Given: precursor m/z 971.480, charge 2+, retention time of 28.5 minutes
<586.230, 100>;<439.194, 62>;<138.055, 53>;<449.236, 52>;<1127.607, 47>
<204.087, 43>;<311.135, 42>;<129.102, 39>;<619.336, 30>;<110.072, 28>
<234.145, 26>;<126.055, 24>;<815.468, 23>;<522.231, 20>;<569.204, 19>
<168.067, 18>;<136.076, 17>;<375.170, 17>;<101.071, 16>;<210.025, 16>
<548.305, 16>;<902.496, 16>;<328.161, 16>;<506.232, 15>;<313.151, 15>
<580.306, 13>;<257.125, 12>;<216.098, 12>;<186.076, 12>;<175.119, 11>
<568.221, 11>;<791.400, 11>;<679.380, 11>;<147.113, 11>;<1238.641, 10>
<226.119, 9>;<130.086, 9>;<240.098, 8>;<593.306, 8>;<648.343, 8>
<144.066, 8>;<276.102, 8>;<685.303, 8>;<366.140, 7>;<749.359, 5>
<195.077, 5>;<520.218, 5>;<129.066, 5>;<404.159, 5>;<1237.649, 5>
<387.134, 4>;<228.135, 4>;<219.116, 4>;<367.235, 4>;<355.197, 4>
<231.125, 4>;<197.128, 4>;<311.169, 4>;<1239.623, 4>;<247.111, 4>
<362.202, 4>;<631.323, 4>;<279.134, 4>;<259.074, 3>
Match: QAQQ[Deamidated]MVQPQSPVAVSQSK
Assignment confidence: 40%
Other possibilities: QAQQMVQ[Deamidated]PQSPVAVSQSK [25%]; Q[Deamidated]AQQMVQPQSPVAVSQSK [10%]; QAQQMVQPQSPVAVSQSK selected as M+1 [10%]
From protein: Fibronectin (FN1, P02751)
Position in protein: 32-49
Taxon: Homo sapiens
Precursor neutral mass: 1940.945 Da
Labelled peaks under the best match: 439.194: b4-H2O, 449.236: y4, 1127.607: y11, 311.135: b3-NH3, 129.102: y1-H2O, 619.336: y6, 234.145: y2, 815.468: y8, 101.071: a1, 548.305: y5, 902.496: y9, 328.161: b3, 313.151: internal PQS, 580.306: internal PQSPVA, 147.113: y1, 1238.641: y12-NH3, 130.086: y1-NH3, 1237.649: y12-H2O, 367.235: internal PVAV, 355.197: internal SPVA, 362.202: y3

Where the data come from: The sample was prepared from Homo sapiens. Conditions of this sample: material: ejaculated spermatozoa. Proteolysis was carried out with trypsin. For these spectra the fragmentation method was HCD.